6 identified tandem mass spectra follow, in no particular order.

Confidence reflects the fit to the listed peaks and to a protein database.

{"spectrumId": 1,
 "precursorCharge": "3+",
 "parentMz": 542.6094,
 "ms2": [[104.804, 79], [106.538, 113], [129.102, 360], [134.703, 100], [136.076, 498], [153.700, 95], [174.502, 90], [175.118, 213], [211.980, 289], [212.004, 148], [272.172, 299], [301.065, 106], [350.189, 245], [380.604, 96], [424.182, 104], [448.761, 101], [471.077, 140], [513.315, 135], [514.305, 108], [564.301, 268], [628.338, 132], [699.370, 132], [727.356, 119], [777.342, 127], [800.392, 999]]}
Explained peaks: y7+ = 800.39, imm. Y = 136.08, y2+ = 272.17, b6+ = 564.30, y1+ = 175.12, y4+ = 513.32, a7+ = 699.37, y5+ = 628.34, b7+ = 727.36
Top candidate: VRGHGGYVGDDQIPR (99%)
Matched intensity: 55%; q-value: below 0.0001; Neutral mass: 1624.806 Da

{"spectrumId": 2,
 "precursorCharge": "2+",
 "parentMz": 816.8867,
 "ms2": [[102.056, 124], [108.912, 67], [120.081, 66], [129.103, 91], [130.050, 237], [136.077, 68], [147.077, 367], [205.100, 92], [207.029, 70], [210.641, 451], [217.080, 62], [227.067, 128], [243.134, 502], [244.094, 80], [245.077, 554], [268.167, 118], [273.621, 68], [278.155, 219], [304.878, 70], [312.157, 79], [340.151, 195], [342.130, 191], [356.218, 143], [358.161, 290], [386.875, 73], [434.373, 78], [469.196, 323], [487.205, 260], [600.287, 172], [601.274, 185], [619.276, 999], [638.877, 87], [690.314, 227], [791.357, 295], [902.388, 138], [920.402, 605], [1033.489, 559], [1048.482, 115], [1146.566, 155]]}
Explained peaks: y5+ = 619.28, y8+ = 920.40, y9+ = 1033.49, b2+ = 245.08, internal LE = 243.13, b4-H2O+ = 469.20, y7+ = 791.36, b3+ = 358.16, b4+ = 487.21, y6+ = 690.31, y2+ = 278.16, b3-H2O+ = 340.15, internal PED = 342.13, b5+ = 600.29, y10+ = 1146.57, internal LEL = 356.22, y8-H2O+ = 902.39, b2-H2O+ = 227.07, a1+ = 102.06, y1-H2O+ = 129.10, a2+ = 217.08
Top candidate: EDLELIETAPEDMK (99%)
Matched intensity: 72%; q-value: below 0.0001; Neutral mass: 1631.759 Da

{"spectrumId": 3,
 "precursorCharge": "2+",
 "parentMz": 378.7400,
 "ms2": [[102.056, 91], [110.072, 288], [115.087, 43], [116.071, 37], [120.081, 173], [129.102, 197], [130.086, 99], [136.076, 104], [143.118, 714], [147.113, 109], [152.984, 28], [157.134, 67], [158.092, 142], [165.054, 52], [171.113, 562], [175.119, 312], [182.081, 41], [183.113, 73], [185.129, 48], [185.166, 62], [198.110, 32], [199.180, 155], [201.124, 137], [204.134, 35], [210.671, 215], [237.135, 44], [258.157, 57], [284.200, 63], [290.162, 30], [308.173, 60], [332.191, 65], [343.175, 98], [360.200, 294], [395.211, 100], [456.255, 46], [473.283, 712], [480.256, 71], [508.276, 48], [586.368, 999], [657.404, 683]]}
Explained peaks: y5+ = 586.37, a2+ = 143.12, y4+ = 473.28, y6+ = 657.40, b2+ = 171.11, y1+ = 175.12, y3+ = 360.20, y1-NH3+ = 158.09, y3-NH3+ = 343.18, internal AL-CO = 157.13, b3+ = 284.20, internal AL = 185.13, y4-NH3+ = 456.26
Top candidate: VALLNAR (99%)
Matched intensity: 66%; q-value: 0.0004; Neutral mass: 755.465 Da

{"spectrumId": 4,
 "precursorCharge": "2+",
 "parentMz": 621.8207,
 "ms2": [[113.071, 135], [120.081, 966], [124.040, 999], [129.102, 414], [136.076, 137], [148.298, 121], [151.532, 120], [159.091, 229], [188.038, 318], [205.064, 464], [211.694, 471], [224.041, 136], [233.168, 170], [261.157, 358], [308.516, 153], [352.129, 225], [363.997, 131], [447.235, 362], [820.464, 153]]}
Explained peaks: imm. F = 120.08, b2+ = 205.06, y1-H2O+ = 129.10, y3+ = 447.24, y2+ = 261.16, imm. W = 159.09, b3+ = 352.13, y6+ = 820.46
Top candidate: GM[Oxidation]FAFLIWNK (99%)
Matched intensity: 52%; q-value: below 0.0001; Neutral mass: 1241.627 Da

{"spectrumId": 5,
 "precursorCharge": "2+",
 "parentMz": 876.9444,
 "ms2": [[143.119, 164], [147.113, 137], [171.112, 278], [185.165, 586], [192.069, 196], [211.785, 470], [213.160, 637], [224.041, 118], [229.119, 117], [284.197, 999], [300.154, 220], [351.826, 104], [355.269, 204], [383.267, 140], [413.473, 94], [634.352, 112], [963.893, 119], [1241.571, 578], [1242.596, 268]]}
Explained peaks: b3+ = 284.20, b2+ = 213.16, a2+ = 185.17, y12+ = 1241.57, internal AV = 171.11, internal AVE = 300.15, a4+ = 355.27, internal AV-CO = 143.12, b4+ = 383.27, y1+ = 147.11, internal VE = 229.12
Top candidate: VIAVEPAGAASYFESNK (90%)
Matched intensity: 73%; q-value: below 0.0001; Neutral mass: 1751.874 Da

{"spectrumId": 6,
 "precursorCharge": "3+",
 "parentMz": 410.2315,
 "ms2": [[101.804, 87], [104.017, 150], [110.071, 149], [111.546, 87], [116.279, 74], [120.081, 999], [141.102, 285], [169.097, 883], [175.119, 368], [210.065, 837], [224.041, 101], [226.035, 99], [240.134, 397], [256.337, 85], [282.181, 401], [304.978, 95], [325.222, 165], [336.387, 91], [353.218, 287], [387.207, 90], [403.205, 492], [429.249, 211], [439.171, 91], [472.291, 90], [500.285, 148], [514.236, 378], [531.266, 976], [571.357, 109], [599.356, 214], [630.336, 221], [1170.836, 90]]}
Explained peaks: imm. F = 120.08, y4+ = 531.27, b2+ = 169.10, y3+ = 403.21, internal PAI = 282.18, b3+ = 240.13, y4-NH3+ = 514.24, y1+ = 175.12, b4+ = 353.22, a2+ = 141.10, y5+ = 630.34, b6+ = 599.36, internal PAIF = 429.25, a4+ = 325.22, b5+ = 500.29, a6+ = 571.36, a5+ = 472.29
Top candidate: APAIFVVQNNR (99%)
Matched intensity: 76%; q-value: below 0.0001; Neutral mass: 1227.673 Da

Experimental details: The sample was taken from Bacillus subtilis subsp. subtilis str. 168. Digestion protease: trypsin. Instrument | Q Exactive.